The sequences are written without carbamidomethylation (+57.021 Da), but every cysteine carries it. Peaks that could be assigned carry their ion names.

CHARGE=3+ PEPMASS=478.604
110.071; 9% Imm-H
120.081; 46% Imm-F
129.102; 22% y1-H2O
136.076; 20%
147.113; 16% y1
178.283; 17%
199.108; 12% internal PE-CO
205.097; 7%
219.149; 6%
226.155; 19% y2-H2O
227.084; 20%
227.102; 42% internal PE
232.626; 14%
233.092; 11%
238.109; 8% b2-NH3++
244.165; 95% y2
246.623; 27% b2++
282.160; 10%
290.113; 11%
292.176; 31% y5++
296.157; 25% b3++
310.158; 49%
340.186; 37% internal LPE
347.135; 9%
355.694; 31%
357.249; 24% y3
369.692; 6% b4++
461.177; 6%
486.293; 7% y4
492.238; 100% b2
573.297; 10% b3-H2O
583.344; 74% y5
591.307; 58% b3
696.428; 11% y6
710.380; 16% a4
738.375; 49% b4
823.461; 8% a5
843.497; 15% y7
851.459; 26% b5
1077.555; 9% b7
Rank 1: K(bio)HVFLPELPK [0.90]
Calculated mass: 1432.7901 Da; Share of listed intensity explained: 79%; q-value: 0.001; Protein: Chromosome alignment-maintaining phosphoprotein 1 (Champ1, Q8K327); Position in protein: 546-555; Organism: Mus musculus; Precursor neutral mass: 1432.790 Da; Residues the ladder does not order: K1-H2

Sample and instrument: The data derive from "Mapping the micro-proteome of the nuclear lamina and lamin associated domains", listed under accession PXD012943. Species sampled: Mus musculus. The proteins were cleaved with trypsin. Spectra were recorded on LTQ Orbitrap using HCD fragmentation.